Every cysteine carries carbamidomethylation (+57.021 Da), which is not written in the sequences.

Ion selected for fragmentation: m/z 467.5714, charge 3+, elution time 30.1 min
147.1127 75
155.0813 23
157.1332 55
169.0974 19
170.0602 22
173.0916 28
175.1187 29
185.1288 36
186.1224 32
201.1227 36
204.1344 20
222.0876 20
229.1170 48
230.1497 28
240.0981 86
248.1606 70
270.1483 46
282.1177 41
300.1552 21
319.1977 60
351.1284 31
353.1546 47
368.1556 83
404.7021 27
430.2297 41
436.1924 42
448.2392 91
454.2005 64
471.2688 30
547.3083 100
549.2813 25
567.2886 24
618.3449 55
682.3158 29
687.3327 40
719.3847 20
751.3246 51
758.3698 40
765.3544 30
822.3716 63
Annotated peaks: y1 +K (147.11), y2 +T (248.16), y3 +A (319.20), y4 +E (448.24), y5 +V (547.31), y6 +A (618.34), b3 +SGH (282.12), b4 +A (353.15), b5 +T (454.20), b6 +I (567.29), b7 +D (682.32), y2-H2O (230.15), y4-H2O (430.23), b5-H2O (436.19), b6-H2O (549.28), b8-H2O (765.35), int AT-H2O (155.08), int AT (173.09), int ID-CO (201.12), int ID (229.12), int AVE (300.16)
Interpretation: SGHATIDTAVEATK
Confidence in the match: 0.99
Competing matches: none in contention
Mods: none
Formula: C58H97N17O23
Calculated monoisotopic mass: 1399.6943 Da
Precursor error: -1.4 ppm
Bonds covered: 11 of 13
From protein: Two-component system response regulator(CheY-like receiver) (Rmet_3559, Q1LHE5)
Specificity: one end was not made by the enzyme

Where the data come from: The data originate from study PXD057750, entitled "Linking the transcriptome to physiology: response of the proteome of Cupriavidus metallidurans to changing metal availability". Sample from Cupriavidus metallidurans CH34. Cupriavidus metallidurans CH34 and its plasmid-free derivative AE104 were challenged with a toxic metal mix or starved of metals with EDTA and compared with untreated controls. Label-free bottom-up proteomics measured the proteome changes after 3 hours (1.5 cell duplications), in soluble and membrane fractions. Sample conditions: medium: Tris-buffered mineral salt medium with sodium gluconate. Proteolytic enzyme: trypsin. Instrument used: Orbitrap Exploris 480. Fragmentation used: HCD.